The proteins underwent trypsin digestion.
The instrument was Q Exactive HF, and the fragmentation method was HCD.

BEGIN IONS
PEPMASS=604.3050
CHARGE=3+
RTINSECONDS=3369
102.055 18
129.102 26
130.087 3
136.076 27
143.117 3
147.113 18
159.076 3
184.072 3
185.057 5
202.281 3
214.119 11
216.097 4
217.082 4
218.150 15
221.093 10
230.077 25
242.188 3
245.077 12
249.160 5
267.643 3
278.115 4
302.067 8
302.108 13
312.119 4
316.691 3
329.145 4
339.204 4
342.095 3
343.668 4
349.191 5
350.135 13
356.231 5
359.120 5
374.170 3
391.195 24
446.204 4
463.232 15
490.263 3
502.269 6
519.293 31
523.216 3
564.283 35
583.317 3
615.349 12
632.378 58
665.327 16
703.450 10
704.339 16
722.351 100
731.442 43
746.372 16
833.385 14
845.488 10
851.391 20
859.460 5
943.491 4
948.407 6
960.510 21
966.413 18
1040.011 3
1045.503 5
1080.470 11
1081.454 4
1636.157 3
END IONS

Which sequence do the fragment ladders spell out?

Charge 3+ and m/z 604.3050 put the neutral mass of the precursor at 1809.893 Da.

The y-ion series, read from the C-terminus, with a start of 19.018 (water plus a proton):
y1 147.113: +128.095 = K
y2 218.150: +71.037 = A
y3 349.191: +131.041 = M
y4 463.232: +114.041 = N
y5 564.283: +101.051 = T
y6 665.327: +101.044 = T
y7 722.351: +57.024 = G
y8 851.391: +129.040 = E
y9 966.413: +115.022 = D
y10 1080.470: +114.057 = N
Intact peptide (MH+) less the final y ion: 730.43 = an unread stretch

b fragments, read from the N-terminus, starting with one proton (1.007):
b2 242.188: +241.181 = perhaps K + L/I (order unknown)
b3 356.231: +114.043 = N
b4 519.293: +163.062 = Y
b5 632.378: +113.085 = L/I
b6 731.442: +99.064 = V
b7 845.488: +114.046 = N
b8 960.510: +115.022 = D

So far the sequence reads [241.181 Da]NYLVNDEGTTNMAK, with masses in place of the unread parts. L = Leu or Ile.

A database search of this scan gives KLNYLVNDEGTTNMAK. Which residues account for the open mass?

Gap 241.181 -> KL (241.179)
Peptide mass: 1809.893 Da (calculated).

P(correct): 0.99
Annotated peaks: y1 147.11, y2 218.15, y3 349.19, y4 463.23, y5 564.28, y6 665.33, y7 722.35, y8 851.39, y9 966.41, y10 1080.47, b2 242.19, b3 356.23, b4 519.29, b5 632.38, b5++ 316.69, b6 731.44, b7 845.49, b8 960.51, y1-H2O 129.10, y1-NH3 130.09, y4-NH3 446.20, y7-H2O 704.34, y8-H2O 833.39, y9-H2O 948.41, b3-NH3 339.20, b4-NH3 502.27, b5-NH3 615.35, b8-NH3 943.49, a6 703.45, int(GT) 159.08, int(VN) 214.12, int(TN) 216.10, int(DE-CO) 217.08, int(ND) 230.08, int(DE) 245.08, int(NY) 278.12, int(VND) 329.15, int(NDE) 359.12, int(GTTN) 374.17, int(LNY) 391.20, int(NYLV) 490.26, imm E 102.06, imm Y 136.08